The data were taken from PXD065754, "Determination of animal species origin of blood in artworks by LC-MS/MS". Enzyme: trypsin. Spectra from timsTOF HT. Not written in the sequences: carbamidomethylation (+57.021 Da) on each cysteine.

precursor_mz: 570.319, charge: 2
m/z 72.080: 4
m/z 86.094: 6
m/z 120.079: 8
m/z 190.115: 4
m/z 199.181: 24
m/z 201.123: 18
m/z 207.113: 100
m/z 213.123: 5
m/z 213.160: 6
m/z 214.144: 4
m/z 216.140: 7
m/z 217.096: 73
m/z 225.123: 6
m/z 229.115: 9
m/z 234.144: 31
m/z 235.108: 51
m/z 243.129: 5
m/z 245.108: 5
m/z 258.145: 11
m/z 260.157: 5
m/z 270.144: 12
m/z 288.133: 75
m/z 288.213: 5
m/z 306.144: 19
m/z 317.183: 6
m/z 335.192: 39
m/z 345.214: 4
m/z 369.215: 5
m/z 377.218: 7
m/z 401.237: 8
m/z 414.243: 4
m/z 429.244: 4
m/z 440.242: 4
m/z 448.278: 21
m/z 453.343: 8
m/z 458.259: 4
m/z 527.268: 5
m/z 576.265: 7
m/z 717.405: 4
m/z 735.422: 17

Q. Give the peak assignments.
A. 207.113 = a2; 288.133 = b3-H2O; 217.096 = b2-H2O; 235.108 = b2; 335.192 = y3; 234.144 = y2; 448.278 = y4; 306.144 = b3; 201.123 = internal TV; 735.422 = y7; 258.145 = internal SAV; 120.079 = Imm-F; 401.237 = internal STVL; 213.160 = internal VL; 317.183 = y3-H2O; 72.080 = Imm-V; 717.405 = y7-H2O

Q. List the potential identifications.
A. {"FSAVSTVLTSK": "99%"}

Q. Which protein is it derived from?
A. Hemoglobin subunit alpha (HBA, P07405, Felis catus), residues 129 to 139; it is shared, with other genes numbering 2.

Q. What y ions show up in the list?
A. y2, y3, y4 and y7.